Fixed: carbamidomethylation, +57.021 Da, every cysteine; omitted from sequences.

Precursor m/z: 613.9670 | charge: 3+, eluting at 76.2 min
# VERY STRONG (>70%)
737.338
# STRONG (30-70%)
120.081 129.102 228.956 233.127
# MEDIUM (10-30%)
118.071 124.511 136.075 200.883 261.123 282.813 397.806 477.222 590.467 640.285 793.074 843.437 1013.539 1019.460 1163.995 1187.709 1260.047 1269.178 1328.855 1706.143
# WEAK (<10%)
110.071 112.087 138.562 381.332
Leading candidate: GKYFVTFPYPYMNGR [probable, 90%]
PTMs: none; Calculated mass: 1838.8814 Da; Mass error: -1.2 ppm; Share of listed intensity explained: 52%; Protein: Leucine--tRNA ligase, cytoplasmic (LARS1, Q9P2J5)
Fragment annotation: 112.09 -> R-NH3 immonium, 120.08 -> F immonium, 136.08 -> Y immonium, 233.13 -> internal-PY-CO, 261.12 -> internal-PY, 477.22 -> y4+, 640.29 -> y5+, 737.34 -> y6+, 843.44 -> b7+

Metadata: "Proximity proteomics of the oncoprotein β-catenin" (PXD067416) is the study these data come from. Organism: Homo sapiens. Experimental condition: strain: HEK293T; material: cells, streptavidin pull-down of biotinylated proteins; treatment: biotin; dose: 500 µM biotin; time: 0.5 h biotin labelling; medium: DMEM with 10% fetal bovine serum. The peptides result from digestion with trypsin. The peptide ions were fragmented by HCD; the mass spectrometer was LTQ Orbitrap Velos.